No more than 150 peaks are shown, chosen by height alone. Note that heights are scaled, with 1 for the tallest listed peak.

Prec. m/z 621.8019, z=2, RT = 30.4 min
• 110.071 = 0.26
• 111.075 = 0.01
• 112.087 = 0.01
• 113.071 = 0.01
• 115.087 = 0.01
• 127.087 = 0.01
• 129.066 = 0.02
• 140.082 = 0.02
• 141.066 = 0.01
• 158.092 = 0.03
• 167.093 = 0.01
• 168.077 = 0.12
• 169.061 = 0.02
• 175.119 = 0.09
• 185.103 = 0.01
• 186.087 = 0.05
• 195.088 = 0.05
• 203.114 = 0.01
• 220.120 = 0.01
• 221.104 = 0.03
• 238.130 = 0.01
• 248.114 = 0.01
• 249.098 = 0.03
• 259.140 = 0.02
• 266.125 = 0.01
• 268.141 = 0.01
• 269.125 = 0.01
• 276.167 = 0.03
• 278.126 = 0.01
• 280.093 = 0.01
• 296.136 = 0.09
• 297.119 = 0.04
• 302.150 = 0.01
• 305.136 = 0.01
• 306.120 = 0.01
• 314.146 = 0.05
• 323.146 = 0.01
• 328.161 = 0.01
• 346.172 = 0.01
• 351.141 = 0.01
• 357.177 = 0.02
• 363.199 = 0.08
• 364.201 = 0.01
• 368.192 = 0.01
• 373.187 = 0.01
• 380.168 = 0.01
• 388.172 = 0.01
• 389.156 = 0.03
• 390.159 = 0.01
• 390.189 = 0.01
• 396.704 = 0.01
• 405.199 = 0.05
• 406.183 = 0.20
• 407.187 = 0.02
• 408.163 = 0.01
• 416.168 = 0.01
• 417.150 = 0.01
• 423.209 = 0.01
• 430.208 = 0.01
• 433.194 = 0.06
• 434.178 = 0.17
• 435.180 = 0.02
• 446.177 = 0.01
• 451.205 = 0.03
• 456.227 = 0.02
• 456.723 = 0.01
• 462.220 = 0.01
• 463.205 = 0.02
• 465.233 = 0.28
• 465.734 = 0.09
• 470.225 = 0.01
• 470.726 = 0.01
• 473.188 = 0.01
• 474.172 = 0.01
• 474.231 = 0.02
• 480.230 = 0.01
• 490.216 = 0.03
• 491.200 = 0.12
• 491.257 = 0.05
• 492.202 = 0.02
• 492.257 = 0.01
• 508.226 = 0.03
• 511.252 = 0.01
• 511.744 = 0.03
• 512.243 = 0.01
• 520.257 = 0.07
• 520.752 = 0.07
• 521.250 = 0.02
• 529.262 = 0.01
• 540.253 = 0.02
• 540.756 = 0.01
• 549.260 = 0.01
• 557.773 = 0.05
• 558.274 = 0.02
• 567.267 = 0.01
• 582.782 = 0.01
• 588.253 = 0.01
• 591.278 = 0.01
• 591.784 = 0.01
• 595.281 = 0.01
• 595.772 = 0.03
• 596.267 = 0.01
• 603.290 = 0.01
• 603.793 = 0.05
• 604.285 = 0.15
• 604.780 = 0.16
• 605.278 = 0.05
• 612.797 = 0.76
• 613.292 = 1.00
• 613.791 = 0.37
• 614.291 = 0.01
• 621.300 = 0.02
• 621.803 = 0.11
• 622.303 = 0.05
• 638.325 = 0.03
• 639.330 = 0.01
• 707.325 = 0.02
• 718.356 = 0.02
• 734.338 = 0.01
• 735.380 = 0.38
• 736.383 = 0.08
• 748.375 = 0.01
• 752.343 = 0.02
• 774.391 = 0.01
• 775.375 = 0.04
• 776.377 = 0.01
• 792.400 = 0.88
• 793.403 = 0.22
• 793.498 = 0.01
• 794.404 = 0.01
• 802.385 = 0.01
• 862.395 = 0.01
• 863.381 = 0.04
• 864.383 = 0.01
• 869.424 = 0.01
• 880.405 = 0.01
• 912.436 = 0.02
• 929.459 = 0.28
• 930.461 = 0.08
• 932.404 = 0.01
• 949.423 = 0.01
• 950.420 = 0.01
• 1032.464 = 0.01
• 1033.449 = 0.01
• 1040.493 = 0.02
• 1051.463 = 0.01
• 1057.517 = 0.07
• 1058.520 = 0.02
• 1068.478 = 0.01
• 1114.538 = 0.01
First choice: QGQHGPFQSTR (high)
Formula: C52H79N19O17
Error: -0.7 ppm
Matched intensity: 83%
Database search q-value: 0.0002
Order not fixed by the main ion series: none
Annotation:
110.071	H immonium
111.075	H immonium isotope
112.087	R-NH3 immonium
158.092	a(2)
167.093	HG-CO internal
168.077	b(2)-H2O
169.061	b(2)-NH3
175.119	y(1)
186.087	b(2)
195.088	HG internal
238.130	QH-CO internal
259.140	y(2)-NH3
266.125	QH internal
276.167	y(2)
296.136	b(3)-H2O
297.119	b(3)-NH3
302.150	GPF internal
314.146	b(3)
323.146	GQH internal
346.172	y(3)-NH3
363.199	y(3)
364.201	y(3) isotope
368.192	y(6)(2+)
373.187	PFQ internal
380.168	GQHG internal
396.704	y(7)(2+)
423.209	a(4)
430.208	GPFQ internal
433.194	b(4)-H2O
434.178	b(4)-NH3
435.180	b(4)-NH3 isotope
451.205	b(4)
456.227	y(8)-H2O(2+)
456.723	y(8)-NH3(2+)
465.233	y(8)(2+)
465.734	y(8)(2+) isotope
474.231	y(4)-NH3
480.230	a(5)
490.216	b(5)-H2O
491.200	b(5)-NH3
491.257	y(4)
492.202	b(5)-NH3 isotope
492.257	y(4) isotope
508.226	b(5)
520.257	y(9)-H2O(2+)
520.752	y(9)-NH3(2+)
521.250	y(9)-NH3(2+) isotope
529.262	y(9)(2+)
549.260	y(10)-NH3(2+)
557.773	y(10)(2+)
558.274	y(10)(2+) isotope
588.253	b(6)-NH3
612.797	precursor-H2O(2+)
613.292	precursor-NH3(2+)
613.791	precursor-NH3(2+) isotope
614.291	precursor-NH3(2+) 2nd isotope
621.803	precursor(2+)
622.303	precursor(2+) isotope
638.325	y(5)
639.330	y(5) isotope
718.356	y(6)-NH3
734.338	b(7)-H2O
735.380	y(6)
736.383	y(6) isotope
752.343	b(7)
774.391	y(7)-H2O
775.375	y(7)-NH3
776.377	y(7)-NH3 isotope
792.400	y(7)
793.403	y(7) isotope
794.404	y(7) 2nd isotope
862.395	b(8)-H2O
863.381	b(8)-NH3
864.383	b(8)-NH3 isotope
880.405	b(8)
912.436	y(8)-NH3
929.459	y(8)
930.461	y(8) isotope
949.423	b(9)-H2O
950.420	b(9)-NH3
1040.493	y(9)-NH3
1051.463	b(10)-NH3
1057.517	y(9)
1058.520	y(9) isotope
1068.478	b(10)
1114.538	y(10)

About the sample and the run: Experimental condition: organism: Brassica napus; material: rapeseed protein isolate; extract: alkaline extraction, acid precipitation, soluble at pH 7.2, ultrafiltration 3 kDa. Peptides were produced with trypsin as the protease. The spectra come from Orbitrap Exploris 480, and fragmentation was by HCD.